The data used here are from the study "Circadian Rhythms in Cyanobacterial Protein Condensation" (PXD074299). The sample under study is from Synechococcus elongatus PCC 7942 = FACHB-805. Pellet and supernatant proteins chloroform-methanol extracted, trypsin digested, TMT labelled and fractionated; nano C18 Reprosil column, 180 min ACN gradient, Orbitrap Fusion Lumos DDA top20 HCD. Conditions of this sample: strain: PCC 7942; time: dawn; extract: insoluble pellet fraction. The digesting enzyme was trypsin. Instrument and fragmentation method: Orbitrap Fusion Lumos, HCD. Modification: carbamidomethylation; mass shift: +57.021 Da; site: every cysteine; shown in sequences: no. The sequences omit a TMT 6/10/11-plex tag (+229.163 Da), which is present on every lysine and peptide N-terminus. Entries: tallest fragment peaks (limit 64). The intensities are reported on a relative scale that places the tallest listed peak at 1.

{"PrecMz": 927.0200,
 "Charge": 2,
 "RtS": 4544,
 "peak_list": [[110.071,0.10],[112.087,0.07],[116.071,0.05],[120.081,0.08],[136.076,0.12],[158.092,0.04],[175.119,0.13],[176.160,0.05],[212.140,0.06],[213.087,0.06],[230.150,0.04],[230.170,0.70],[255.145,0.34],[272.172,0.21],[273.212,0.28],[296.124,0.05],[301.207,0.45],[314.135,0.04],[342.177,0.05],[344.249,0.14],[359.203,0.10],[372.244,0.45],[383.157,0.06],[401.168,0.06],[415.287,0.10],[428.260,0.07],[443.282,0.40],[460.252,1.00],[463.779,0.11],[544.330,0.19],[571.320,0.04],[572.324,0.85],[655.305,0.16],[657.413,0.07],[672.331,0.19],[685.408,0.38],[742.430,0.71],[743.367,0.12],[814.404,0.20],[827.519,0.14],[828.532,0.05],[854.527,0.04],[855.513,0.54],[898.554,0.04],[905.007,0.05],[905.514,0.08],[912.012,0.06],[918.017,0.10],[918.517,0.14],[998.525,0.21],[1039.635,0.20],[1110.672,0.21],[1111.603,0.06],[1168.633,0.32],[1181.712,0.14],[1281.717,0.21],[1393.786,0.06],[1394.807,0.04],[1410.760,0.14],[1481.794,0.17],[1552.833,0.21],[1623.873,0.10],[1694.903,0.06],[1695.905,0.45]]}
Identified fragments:
- 175.12: y1+
- 272.17: y2+
- 359.20: y3+
- 460.25: y4+
- 672.33: y6+
- 743.37: y7+
- 814.40: y8+
- 998.53: y10+
- 1111.60: y11+
- 1168.63: y12+
- 1281.72: y13+
- 1410.76: y14+
- 1481.79: y15+
- 1552.83: y16+
- 301.21: b1+
- 372.24: b2+
- 443.28: b3+
- 572.32: b4+
- 685.41: b5+
- 742.43: b6+
- 855.51: b7+
- 1039.64: b9+
- 1110.67: b10+
- 1181.71: b11+
- 1393.79: b13+
- 158.09: y1-NH3+
- 255.15: y2-NH3+
- 342.18: y3-NH3+
- 655.31: y6-NH3+
- 273.21: a1+
- 344.25: a2+
- 415.29: a3+
- 544.33: a4+
- 657.41: a5+
- 827.52: a7+
- 918.02: precursor-H2O++
- 213.09: internal PD
- 296.12: internal PDT-H2O
- 314.14: internal PDT
- 401.17: internal PDTS
- 112.09: imm. R-NH3
- 230.17: whole tag
- 828.53: a7+ iso1
- 918.52: precursor-H2O++ iso1
- 1394.81: b13+ iso1
Possible sequences:
  AAAELGLAIAAPDTSPR 0.99
Formula: C78[13C]4H138N21[15N]O26
Bonds covered: 14 of 16
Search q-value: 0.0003
Measured neutral mass: 1852.025 Da
Order not fixed by the main ion series: A8-I9, P12-D13